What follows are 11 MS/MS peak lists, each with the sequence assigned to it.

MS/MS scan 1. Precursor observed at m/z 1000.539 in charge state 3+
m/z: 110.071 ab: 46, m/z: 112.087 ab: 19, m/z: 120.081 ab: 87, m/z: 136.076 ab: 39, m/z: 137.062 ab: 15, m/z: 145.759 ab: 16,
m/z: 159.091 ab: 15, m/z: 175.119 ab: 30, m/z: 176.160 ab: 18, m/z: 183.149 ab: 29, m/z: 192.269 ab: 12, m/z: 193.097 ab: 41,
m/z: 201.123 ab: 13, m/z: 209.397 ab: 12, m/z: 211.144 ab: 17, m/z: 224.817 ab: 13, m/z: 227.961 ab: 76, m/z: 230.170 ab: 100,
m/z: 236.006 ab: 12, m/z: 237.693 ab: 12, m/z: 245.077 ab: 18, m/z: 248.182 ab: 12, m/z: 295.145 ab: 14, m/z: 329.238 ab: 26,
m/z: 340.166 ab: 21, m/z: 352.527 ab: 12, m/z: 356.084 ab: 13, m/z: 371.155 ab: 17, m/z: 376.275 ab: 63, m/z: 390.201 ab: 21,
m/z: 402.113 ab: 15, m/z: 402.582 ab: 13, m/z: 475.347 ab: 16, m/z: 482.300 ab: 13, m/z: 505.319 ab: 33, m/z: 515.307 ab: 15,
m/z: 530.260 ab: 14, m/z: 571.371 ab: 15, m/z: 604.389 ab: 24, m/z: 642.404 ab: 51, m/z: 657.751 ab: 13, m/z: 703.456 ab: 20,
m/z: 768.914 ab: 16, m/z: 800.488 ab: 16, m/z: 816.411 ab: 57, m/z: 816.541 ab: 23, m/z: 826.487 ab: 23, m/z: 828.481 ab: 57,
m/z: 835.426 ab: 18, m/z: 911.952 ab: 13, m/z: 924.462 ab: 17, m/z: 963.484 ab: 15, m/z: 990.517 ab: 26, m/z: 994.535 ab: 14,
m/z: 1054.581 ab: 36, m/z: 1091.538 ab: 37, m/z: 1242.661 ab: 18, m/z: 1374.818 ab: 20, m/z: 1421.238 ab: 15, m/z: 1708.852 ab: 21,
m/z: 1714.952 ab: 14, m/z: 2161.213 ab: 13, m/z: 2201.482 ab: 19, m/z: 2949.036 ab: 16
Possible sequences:
1) (tmt)-VELAWPEPASDGGSPIQGYIVEVK(tmt) (0.90)
Annotation: {"376.275": "y1", "475.347": "y2", "604.389": "y3", "703.456": "y4", "816.541": "y5", "1374.818": "y10", "329.238": "b1", "571.371": "b3", "642.404": "b4", "828.481": "b5", "1054.581": "b7", "800.488": "a5", "994.535": "prec-H2O+++", "371.155": "internal PASD", "136.076": "immonium Y", "159.091": "immonium W", "230.170": "tag ion"}

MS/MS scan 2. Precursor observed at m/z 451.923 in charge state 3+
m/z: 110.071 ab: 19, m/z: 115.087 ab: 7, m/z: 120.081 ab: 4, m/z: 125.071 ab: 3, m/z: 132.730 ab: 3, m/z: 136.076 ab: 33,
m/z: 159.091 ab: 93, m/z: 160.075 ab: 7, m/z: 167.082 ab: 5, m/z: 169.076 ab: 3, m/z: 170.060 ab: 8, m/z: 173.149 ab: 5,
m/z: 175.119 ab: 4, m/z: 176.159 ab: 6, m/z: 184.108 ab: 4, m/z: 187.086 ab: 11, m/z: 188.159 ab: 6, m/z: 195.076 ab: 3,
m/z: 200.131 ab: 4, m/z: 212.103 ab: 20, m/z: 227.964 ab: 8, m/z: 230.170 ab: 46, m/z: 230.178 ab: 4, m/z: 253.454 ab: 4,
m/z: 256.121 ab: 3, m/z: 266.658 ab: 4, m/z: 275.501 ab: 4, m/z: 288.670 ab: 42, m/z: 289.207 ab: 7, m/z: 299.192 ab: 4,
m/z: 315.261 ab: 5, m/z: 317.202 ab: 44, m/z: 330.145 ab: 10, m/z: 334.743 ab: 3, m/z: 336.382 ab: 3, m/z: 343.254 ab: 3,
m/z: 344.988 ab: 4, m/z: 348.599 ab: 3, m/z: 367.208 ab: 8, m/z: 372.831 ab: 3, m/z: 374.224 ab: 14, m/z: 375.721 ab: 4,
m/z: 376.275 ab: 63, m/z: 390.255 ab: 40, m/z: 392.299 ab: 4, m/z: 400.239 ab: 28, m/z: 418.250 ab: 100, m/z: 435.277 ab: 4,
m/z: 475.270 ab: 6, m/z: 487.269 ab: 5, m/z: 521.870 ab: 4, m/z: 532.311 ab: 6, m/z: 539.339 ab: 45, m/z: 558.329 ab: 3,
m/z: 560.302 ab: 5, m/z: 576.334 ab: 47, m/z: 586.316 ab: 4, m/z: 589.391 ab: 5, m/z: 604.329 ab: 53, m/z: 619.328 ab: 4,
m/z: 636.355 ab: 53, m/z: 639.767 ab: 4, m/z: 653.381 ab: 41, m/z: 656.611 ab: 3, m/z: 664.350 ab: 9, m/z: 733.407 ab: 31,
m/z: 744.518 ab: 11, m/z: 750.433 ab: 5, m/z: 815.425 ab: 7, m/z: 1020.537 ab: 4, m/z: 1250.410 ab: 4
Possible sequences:
1) (tmt)-STWPNYK(tmt) (0.99)
Annotation: {"376.275": "y1", "539.339": "y2", "653.381": "y3", "750.433": "y4", "375.721": "y4++", "317.202": "b1", "418.250": "b2", "604.329": "b3", "815.425": "b5", "636.355": "y3-NH3", "733.407": "y4-NH3", "367.208": "y4-NH3++", "1020.537": "y6-NH3", "400.239": "b2-H2O", "586.316": "b3-H2O", "289.207": "a1", "390.255": "a2", "576.334": "a3", "184.108": "internal PN-CO", "212.103": "internal PN", "136.076": "immonium Y", "159.091": "immonium W", "230.170": "tag ion"}

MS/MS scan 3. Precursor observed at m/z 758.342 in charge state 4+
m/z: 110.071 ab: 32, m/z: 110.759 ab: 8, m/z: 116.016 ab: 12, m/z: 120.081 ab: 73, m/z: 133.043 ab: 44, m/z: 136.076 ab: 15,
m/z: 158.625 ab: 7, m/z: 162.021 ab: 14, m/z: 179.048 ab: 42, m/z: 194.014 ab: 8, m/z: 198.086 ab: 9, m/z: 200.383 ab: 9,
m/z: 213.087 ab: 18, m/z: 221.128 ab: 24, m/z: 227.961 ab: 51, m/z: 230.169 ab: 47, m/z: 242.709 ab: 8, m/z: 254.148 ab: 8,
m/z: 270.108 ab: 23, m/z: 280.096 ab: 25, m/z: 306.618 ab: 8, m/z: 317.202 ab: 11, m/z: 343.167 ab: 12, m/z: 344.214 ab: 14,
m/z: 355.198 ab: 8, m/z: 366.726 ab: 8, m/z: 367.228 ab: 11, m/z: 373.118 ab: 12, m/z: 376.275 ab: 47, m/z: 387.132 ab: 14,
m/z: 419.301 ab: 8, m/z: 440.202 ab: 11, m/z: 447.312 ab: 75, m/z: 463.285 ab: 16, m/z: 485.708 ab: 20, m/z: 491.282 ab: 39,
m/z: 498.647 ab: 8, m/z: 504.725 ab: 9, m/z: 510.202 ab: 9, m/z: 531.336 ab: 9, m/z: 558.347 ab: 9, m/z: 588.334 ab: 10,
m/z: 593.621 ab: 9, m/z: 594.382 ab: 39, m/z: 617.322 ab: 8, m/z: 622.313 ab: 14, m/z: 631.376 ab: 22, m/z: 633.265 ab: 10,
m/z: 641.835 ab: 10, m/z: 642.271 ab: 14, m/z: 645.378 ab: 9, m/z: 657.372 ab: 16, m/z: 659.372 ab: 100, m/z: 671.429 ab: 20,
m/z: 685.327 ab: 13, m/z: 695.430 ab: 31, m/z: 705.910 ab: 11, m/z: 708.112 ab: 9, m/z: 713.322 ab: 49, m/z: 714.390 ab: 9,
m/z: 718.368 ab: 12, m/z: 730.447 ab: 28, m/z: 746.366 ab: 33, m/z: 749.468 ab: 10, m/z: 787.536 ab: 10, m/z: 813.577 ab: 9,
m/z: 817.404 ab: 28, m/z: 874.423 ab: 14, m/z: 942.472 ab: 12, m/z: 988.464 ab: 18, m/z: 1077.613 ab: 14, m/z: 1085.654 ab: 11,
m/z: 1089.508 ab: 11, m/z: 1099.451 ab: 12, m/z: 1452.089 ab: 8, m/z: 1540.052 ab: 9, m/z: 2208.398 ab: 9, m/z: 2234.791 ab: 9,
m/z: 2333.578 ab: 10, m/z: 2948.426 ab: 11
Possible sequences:
1) (tmt)-HEGC(cam)PC(cam)ETTQFGC(cam)C(cam)PDGLTFAK(tmt) (0.90)
Annotation: {"376.275": "y1", "447.312": "y2", "594.382": "y3", "695.430": "y4", "1077.613": "y8", "367.228": "b1", "713.322": "b4", "485.708": "b6++", "1099.451": "b7", "642.271": "b9-H2O++", "685.327": "a4", "270.108": "internal PDG", "373.118": "internal C(cam)PD", "387.132": "internal PC(cam)E", "110.071": "immonium H", "120.081": "immonium F", "133.043": "immonium C(cam)", "230.169": "tag ion"}

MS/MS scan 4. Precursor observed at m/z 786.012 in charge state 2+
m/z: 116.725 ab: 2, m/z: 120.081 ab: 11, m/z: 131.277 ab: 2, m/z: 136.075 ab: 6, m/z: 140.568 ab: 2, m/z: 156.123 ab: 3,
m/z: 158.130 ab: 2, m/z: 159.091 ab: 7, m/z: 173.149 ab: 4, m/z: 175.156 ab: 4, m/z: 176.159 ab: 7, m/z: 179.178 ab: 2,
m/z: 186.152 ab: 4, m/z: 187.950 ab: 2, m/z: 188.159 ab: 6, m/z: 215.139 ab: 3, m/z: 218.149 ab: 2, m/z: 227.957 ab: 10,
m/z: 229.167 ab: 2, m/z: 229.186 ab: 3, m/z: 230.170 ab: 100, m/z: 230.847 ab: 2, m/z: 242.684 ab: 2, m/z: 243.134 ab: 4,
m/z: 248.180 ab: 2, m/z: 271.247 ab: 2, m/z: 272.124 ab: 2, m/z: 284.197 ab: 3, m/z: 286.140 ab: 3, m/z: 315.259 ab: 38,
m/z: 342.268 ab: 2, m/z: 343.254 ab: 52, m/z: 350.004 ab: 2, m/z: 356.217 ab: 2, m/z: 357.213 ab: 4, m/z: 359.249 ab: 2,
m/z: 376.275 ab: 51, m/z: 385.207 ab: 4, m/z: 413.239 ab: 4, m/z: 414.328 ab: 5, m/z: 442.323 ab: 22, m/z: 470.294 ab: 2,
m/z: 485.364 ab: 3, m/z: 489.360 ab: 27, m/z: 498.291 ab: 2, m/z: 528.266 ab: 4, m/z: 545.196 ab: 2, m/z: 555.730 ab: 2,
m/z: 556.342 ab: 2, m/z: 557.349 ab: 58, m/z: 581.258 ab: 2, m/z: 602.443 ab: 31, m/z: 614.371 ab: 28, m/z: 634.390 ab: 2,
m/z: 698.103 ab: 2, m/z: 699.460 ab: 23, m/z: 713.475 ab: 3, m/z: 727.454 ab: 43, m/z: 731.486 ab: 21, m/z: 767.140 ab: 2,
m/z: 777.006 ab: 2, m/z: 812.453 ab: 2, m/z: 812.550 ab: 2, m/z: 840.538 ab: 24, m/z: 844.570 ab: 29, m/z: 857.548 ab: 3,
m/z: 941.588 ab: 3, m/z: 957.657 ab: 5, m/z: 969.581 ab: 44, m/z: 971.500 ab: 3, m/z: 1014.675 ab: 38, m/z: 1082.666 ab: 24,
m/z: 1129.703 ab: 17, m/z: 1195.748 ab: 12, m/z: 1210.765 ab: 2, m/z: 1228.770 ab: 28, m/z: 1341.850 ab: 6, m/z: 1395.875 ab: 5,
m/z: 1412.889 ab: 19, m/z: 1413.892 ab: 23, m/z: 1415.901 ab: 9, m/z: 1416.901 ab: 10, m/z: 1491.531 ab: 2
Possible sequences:
1) (tmt)-IVDGIIELLK(tmt) (0.99)
Annotation: {"376.275": "y1", "489.360": "y2", "602.443": "y3", "731.486": "y4", "844.570": "y5", "957.657": "y6", "1014.675": "y7", "1129.703": "y8", "1228.770": "y9", "343.254": "b1", "442.323": "b2", "557.349": "b3", "614.371": "b4", "727.454": "b5", "840.538": "b6", "969.581": "b7", "1082.666": "b8", "1195.748": "b9", "359.249": "y1-NH3", "713.475": "y4-H2O", "1210.765": "y9-H2O", "315.259": "a1", "414.328": "a2", "699.460": "a5", "941.588": "a7", "777.006": "prec-H2O++", "215.139": "internal IE-CO", "243.134": "internal IE", "272.124": "internal VDG", "284.197": "internal GII", "286.140": "internal DGI", "356.217": "internal IIE", "385.207": "internal VDGI", "413.239": "internal GIIE", "230.170": "tag ion"}

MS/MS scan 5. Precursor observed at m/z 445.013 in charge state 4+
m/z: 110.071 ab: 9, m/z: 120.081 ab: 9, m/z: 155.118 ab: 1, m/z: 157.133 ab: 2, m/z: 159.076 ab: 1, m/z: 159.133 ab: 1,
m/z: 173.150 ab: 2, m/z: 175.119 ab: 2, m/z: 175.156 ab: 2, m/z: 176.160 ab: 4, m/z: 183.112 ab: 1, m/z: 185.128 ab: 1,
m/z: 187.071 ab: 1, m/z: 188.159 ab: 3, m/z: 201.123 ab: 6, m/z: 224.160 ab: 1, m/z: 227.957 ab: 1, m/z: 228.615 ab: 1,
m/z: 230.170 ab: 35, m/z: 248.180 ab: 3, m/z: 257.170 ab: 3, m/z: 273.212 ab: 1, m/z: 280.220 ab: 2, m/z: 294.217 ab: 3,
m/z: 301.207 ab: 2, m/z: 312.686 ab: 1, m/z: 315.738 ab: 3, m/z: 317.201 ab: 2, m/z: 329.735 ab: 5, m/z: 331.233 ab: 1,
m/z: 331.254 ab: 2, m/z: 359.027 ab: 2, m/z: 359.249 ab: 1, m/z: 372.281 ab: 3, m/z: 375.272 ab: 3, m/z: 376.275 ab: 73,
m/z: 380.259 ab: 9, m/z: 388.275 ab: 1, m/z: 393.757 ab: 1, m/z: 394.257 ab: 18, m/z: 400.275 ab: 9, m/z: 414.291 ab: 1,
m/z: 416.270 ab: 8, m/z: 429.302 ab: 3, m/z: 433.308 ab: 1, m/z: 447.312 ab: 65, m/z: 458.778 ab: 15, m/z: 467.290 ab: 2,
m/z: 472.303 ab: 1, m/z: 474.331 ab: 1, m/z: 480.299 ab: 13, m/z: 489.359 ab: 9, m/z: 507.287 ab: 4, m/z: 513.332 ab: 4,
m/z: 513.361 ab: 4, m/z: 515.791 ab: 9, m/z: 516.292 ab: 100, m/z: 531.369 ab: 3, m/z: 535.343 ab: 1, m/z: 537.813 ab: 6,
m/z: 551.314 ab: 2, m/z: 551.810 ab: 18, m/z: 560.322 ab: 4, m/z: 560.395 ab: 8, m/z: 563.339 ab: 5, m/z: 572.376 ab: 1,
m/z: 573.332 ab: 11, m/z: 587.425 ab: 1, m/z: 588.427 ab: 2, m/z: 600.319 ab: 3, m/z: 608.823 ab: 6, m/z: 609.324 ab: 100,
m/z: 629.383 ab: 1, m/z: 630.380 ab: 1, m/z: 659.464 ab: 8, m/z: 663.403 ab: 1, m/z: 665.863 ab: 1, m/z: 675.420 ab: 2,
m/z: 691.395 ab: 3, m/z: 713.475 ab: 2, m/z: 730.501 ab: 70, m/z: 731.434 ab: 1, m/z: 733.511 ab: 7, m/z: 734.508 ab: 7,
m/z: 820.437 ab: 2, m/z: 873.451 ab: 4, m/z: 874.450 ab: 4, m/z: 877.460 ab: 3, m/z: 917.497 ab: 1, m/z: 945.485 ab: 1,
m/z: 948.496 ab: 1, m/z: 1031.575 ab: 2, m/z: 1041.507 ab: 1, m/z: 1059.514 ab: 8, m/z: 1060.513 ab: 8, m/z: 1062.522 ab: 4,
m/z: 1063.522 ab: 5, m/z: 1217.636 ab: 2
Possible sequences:
1) (tmt)-K(tmt)AEEDADLAK(tmt) (0.99)
Annotation: {"376.275": "y1", "447.312": "y2", "224.160": "y2++", "560.395": "y3", "675.420": "y4", "587.425": "b1", "294.217": "b1++", "329.735": "b2++", "394.257": "b3++", "458.778": "b4++", "1031.575": "b5", "516.292": "b5++", "551.810": "b6++", "1217.636": "b7", "609.324": "b7++", "665.863": "b8++", "359.249": "y1-NH3", "429.302": "y2-H2O", "507.287": "b5-H2O++", "600.319": "b7-H2O++", "157.133": "internal LA-CO", "159.076": "internal DA-CO", "185.128": "internal LA", "187.071": "internal DA", "230.170": "tag ion"}

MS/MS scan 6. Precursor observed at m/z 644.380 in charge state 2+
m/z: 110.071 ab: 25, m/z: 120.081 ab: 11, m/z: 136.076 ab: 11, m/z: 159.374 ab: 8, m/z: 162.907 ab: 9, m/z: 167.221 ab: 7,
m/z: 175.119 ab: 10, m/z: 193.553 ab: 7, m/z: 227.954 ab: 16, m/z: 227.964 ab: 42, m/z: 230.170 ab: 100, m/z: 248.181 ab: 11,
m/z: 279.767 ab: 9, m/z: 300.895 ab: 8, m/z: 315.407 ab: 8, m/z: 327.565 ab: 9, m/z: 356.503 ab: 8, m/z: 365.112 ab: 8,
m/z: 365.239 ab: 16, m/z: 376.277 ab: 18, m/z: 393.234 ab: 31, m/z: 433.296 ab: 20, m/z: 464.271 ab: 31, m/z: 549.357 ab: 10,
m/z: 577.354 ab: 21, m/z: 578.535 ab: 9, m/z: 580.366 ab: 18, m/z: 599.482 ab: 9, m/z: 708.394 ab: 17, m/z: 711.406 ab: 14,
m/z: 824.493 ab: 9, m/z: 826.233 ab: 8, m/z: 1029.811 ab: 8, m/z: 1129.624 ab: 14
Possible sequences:
1) (tmt)-YAIMFGK(tmt) (0.99)
Annotation: {"376.277": "y1", "433.296": "y2", "580.366": "y3", "711.406": "y4", "824.493": "y5", "393.234": "b1", "464.271": "b2", "577.354": "b3", "708.394": "b4", "365.239": "a1", "549.357": "a3", "120.081": "immonium F", "136.076": "immonium Y", "230.170": "tag ion"}

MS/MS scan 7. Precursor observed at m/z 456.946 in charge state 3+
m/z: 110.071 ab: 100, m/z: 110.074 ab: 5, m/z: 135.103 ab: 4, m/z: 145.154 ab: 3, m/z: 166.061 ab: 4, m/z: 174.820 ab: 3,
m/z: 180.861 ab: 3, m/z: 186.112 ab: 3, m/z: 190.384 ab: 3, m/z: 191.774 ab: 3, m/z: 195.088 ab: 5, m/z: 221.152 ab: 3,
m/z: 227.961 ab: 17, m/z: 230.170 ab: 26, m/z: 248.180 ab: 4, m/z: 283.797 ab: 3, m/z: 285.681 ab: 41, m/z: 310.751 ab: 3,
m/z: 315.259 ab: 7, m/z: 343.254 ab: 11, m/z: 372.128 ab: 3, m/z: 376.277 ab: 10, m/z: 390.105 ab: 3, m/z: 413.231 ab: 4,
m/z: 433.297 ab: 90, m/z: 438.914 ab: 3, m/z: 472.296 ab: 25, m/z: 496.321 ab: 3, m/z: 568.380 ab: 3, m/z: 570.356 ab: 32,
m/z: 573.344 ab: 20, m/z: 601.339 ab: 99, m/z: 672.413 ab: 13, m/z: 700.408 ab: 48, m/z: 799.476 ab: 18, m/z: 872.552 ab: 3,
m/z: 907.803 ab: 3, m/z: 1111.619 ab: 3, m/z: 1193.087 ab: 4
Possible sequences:
1) (tmt)-IEEVVHGK(tmt) (0.99)
Annotation: {"376.277": "y1", "433.297": "y2", "570.356": "y3", "285.681": "y3++", "343.254": "b1", "472.296": "b2", "601.339": "b3", "700.408": "b4", "799.476": "b5", "315.259": "a1", "573.344": "a3", "672.413": "a4", "195.088": "internal HG", "110.071": "immonium H", "230.170": "tag ion"}

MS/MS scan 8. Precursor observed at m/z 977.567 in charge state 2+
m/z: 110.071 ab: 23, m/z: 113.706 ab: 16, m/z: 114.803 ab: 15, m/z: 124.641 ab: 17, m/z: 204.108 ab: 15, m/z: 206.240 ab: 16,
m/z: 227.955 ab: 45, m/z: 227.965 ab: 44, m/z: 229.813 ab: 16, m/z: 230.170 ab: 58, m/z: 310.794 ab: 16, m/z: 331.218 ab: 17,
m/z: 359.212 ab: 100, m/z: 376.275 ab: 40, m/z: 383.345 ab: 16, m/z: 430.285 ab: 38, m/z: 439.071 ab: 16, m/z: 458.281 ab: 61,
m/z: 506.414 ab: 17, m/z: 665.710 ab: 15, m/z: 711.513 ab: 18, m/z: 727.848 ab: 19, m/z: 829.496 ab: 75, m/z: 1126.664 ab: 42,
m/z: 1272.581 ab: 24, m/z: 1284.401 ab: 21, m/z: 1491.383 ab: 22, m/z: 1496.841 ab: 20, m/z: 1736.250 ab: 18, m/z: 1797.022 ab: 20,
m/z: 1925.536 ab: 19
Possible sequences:
1) (tmt)-EVPVSSPLSPVEQK(tmt) (0.90)
Annotation: {"376.275": "y1", "829.496": "y5", "1126.664": "y8", "1496.841": "y12", "359.212": "b1", "458.281": "b2", "331.218": "a1", "430.285": "a2", "230.170": "tag ion"}

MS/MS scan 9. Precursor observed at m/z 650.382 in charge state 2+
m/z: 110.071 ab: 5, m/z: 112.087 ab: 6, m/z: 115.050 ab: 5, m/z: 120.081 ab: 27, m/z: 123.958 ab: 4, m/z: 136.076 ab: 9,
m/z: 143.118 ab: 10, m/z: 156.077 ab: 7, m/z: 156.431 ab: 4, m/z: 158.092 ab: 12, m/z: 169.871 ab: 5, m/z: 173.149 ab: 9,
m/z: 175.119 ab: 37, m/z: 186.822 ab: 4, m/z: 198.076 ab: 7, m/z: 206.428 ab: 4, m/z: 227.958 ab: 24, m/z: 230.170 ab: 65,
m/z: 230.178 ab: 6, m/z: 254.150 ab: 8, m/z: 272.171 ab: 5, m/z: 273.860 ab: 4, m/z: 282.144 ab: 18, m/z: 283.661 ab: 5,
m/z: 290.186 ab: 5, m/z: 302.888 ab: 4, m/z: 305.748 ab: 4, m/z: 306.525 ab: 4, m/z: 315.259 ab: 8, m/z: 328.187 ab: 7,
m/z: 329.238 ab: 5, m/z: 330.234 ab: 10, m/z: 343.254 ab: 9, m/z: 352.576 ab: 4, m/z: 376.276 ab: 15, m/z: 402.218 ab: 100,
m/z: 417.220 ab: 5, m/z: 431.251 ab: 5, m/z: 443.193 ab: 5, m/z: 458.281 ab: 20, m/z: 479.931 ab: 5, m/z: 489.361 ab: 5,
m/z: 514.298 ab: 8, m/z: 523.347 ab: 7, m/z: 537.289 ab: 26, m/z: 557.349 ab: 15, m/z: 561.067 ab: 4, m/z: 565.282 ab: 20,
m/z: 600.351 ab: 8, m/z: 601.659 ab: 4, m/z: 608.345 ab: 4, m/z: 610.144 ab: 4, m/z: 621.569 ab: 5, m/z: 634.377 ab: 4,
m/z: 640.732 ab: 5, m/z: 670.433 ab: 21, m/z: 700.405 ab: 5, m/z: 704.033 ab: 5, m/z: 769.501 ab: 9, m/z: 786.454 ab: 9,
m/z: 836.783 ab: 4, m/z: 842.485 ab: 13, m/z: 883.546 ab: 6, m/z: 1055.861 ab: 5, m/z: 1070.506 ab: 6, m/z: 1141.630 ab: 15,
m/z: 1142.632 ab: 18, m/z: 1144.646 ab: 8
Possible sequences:
1) (tmt)-LDVLVNNAGR (0.99)
Annotation: {"175.119": "y1", "417.220": "y4", "842.485": "y8", "343.254": "b1", "458.281": "b2", "557.349": "b3", "670.433": "b4", "769.501": "b5", "883.546": "b6", "158.092": "y1-NH3", "315.259": "a1", "328.187": "internal DVL", "112.087": "immonium R-NH3", "230.170": "tag ion"}

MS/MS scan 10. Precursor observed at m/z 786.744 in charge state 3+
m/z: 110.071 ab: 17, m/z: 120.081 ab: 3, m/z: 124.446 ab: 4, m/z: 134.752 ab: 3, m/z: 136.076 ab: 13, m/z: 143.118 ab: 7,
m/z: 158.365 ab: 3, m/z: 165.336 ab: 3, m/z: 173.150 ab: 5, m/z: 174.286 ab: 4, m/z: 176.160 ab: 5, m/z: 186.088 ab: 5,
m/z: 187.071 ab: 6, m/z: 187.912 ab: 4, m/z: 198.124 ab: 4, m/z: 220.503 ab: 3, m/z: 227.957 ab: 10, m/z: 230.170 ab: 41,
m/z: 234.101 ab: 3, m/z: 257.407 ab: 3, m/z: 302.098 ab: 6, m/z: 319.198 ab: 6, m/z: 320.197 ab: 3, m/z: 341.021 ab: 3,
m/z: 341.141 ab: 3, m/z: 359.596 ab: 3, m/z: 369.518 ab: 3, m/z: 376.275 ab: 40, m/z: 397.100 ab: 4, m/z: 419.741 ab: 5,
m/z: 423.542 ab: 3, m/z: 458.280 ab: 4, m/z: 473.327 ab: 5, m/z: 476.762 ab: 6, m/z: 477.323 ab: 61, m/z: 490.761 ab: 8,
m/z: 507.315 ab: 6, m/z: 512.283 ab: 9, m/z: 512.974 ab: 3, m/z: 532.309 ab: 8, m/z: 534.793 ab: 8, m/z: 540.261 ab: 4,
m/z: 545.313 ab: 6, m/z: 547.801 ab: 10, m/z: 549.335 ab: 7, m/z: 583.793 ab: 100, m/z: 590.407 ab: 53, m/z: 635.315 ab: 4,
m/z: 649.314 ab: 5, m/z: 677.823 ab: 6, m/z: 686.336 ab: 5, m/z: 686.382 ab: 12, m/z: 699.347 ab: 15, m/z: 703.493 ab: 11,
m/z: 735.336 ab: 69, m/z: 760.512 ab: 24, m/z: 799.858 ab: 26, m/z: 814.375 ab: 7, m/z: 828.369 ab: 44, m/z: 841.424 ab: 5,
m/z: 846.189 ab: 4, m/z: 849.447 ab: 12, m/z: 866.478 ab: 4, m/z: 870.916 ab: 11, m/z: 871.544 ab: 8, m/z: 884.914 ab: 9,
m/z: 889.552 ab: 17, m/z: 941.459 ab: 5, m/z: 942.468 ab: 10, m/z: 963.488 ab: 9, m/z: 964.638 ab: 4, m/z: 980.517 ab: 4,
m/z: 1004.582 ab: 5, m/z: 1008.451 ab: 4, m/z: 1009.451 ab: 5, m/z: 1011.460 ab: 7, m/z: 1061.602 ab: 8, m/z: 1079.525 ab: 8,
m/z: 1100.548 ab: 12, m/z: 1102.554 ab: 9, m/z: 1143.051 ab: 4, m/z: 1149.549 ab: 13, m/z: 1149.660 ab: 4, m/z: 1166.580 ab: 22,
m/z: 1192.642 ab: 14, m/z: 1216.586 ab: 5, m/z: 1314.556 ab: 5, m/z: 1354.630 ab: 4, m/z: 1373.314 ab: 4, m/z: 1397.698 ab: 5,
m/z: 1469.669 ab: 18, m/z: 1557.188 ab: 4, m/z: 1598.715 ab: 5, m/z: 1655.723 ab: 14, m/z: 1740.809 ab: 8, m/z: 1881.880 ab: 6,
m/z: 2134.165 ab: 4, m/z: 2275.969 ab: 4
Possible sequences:
1) (tmt)-YRPGYNADMGDEGLLTK(tmt) (0.99)
Annotation: {"376.275": "y1", "477.323": "y2", "590.407": "y3", "703.493": "y4", "760.512": "y5", "889.552": "y6", "1004.582": "y7", "1061.602": "y8", "1192.642": "y9", "549.335": "b2", "866.478": "b5", "980.517": "b6", "490.761": "b6++", "1166.580": "b8", "583.793": "b8++", "649.314": "b9++", "1354.630": "b10", "677.823": "b10++", "1469.669": "b11", "735.336": "b11++", "1598.715": "b12", "799.858": "b12++", "1655.723": "b13", "828.369": "b13++", "884.914": "b14++", "941.459": "b15++", "871.544": "y6-H2O", "532.309": "b2-NH3", "686.382": "b4-NH3", "849.447": "b5-NH3", "963.488": "b6-NH3", "1149.549": "b8-NH3", "186.088": "internal NA", "187.071": "internal AD", "302.098": "internal GDE", "136.076": "immonium Y", "230.170": "tag ion"}

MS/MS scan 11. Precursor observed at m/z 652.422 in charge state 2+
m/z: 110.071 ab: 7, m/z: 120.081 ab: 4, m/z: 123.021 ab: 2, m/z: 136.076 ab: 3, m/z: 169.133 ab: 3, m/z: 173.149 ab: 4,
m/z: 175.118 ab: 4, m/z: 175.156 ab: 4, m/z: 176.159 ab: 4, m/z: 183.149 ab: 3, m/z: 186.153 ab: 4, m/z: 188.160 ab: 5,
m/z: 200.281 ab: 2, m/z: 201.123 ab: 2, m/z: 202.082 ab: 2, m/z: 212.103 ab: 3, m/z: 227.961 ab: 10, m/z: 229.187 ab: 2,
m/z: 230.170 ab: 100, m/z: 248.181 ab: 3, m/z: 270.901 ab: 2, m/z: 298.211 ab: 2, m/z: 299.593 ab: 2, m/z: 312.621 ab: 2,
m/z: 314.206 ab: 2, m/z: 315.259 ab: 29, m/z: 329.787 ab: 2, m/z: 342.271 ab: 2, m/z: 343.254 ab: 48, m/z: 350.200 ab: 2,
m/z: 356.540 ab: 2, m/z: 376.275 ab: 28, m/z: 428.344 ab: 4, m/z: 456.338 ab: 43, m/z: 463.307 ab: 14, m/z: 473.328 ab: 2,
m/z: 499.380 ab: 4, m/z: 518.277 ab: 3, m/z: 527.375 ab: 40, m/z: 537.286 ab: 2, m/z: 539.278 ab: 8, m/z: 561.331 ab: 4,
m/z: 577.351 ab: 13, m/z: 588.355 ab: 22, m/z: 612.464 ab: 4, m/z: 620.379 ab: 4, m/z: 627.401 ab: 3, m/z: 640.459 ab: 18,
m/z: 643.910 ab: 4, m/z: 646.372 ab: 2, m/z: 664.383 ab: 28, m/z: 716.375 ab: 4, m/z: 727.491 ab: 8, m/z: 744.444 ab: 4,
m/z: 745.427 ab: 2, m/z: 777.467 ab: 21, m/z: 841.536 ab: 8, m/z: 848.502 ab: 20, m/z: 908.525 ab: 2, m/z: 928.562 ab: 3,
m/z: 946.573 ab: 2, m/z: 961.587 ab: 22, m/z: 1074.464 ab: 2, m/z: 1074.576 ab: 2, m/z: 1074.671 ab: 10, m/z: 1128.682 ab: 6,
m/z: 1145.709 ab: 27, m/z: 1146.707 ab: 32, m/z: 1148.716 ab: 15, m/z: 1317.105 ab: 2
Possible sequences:
1) (tmt)-LLALSNSK(tmt) (0.99)
Annotation: {"376.275": "y1", "463.307": "y2", "577.351": "y3", "664.383": "y4", "777.467": "y5", "848.502": "y6", "961.587": "y7", "343.254": "b1", "456.338": "b2", "527.375": "b3", "640.459": "b4", "727.491": "b5", "841.536": "b6", "928.562": "b7", "646.372": "y4-H2O", "315.259": "a1", "428.344": "a2", "499.380": "a3", "612.464": "a4", "643.910": "prec-NH3++", "201.123": "internal LS", "202.082": "internal SN", "298.211": "internal LAL", "230.170": "tag ion"}

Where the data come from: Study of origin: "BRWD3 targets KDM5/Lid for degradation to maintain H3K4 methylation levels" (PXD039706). Material from Drosophila melanogaster was analysed. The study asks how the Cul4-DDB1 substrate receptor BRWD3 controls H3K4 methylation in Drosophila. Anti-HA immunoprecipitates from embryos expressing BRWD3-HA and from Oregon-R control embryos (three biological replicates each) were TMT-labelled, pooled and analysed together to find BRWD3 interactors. Proteolytic enzyme: trypsin. The instrument in this experiment was Orbitrap Fusion; ions were fragmented by HCD.